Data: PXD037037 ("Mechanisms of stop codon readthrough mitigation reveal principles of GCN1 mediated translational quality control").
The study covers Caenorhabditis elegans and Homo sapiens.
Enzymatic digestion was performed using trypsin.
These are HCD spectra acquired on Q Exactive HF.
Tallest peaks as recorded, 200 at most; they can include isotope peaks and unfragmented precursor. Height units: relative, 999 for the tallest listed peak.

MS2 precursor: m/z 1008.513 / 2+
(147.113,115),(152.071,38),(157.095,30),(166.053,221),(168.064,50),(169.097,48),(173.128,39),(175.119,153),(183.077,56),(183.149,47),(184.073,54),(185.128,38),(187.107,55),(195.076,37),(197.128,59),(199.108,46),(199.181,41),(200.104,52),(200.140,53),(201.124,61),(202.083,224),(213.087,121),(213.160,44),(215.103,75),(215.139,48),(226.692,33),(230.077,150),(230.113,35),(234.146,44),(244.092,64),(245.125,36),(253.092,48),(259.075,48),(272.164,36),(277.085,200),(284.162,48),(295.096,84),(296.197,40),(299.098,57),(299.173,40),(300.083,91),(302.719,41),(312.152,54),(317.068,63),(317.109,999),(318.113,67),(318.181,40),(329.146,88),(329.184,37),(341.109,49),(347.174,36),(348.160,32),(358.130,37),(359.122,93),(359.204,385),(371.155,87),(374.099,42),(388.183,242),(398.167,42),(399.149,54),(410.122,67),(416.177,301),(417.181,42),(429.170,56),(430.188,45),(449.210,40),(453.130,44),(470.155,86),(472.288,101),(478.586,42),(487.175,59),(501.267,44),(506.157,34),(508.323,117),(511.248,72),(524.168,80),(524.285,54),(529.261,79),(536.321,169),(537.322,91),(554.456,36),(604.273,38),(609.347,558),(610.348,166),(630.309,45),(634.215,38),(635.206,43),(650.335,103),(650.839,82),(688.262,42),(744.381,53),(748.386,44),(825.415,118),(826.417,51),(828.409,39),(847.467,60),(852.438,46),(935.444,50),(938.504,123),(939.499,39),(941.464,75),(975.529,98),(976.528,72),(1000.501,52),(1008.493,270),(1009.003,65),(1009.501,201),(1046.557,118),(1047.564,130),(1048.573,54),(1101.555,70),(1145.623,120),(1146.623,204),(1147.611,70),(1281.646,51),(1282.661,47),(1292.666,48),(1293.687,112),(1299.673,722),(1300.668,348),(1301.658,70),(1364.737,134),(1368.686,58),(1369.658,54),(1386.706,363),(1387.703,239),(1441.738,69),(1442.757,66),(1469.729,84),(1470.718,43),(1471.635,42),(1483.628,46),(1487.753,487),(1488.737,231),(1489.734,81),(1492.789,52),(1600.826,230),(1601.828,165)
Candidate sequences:
1. SNDVLTSPTYITDHLPSR - 99%
Bond coverage: 13 of 17 | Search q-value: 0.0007 | Source protein: MARVEL domain-containing protein (C39H7.4, Q18550) | Position in protein: 47-64 | Taxon: Caenorhabditis elegans | Measured neutral mass: 2015.011 Da | Order not fixed by the main ion series: S1-N2, P8-T9, T12-D13, P16-S17
Interpreted peaks:
y1: 175.119
y3: 359.204
y4: 472.288
y5: 609.347
y7: 825.415
y8: 938.504
y9: 1101.555
y11: 1299.673
y11^2: 650.335
y12: 1386.706
y13: 1487.753
y13^2: 744.381
y14: 1600.826
b2: 202.083
b3: 317.109
b4: 416.177
b5: 529.261
b6: 630.309
y2-NH3: 245.125
y11-H2O: 1281.646
y12-H2O: 1368.686
y12-NH3: 1369.658
y13-H2O: 1469.729
b2-H2O: 184.073
b3-H2O: 299.098
b3-NH3: 300.083
b4-H2O: 398.167
b4-NH3: 399.149
b5-H2O: 511.248
a4: 388.183
a5: 501.267
DV-CO internal: 187.107
LT-H2O internal: 197.128
PT internal: 199.108
VL internal: 213.160
DV internal: 215.103
LT internal: 215.139
ND internal: 230.077
DH internal: 253.092
NDV internal: 329.146
b3+i: 318.113
b4+i: 417.181
y5+i: 610.348
y11^2+i: 650.839
y7+i: 826.417
y11+i: 1300.668
y12+i: 1387.703
y14+i: 1601.828